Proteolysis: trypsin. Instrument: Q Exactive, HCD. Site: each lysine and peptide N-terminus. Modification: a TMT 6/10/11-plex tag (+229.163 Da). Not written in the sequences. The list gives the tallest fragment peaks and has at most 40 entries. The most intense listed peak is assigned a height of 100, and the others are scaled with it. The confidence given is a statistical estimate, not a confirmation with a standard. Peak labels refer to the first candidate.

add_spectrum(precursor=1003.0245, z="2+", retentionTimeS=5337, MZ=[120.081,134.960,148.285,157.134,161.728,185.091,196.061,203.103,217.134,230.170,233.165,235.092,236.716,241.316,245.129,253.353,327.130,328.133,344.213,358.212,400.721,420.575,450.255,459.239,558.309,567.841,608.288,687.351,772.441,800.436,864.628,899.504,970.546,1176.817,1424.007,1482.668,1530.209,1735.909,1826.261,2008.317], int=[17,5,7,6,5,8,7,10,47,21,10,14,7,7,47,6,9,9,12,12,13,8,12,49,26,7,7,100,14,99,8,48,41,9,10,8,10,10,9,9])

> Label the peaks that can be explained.
120.08 -> imm(F), 185.09 -> int(TT-H2O), 203.10 -> int(TT), 217.13 -> int(PF-CO), 230.17 -> intact tag, 235.09 -> y(2), 245.13 -> int(PF), 327.13 -> int(NDP), 344.21 -> b(1), 358.21 -> int(PFI), 459.24 -> b(2), 558.31 -> b(3), 687.35 -> b(4), 772.44 -> a(5), 800.44 -> b(5), 899.50 -> b(6), 970.55 -> b(7)

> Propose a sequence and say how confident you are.
NDVELVAINDPFITTD (confidence 99%)

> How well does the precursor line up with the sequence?
The deviation from the calculated m/z of 1003.0200 is +4.5 ppm.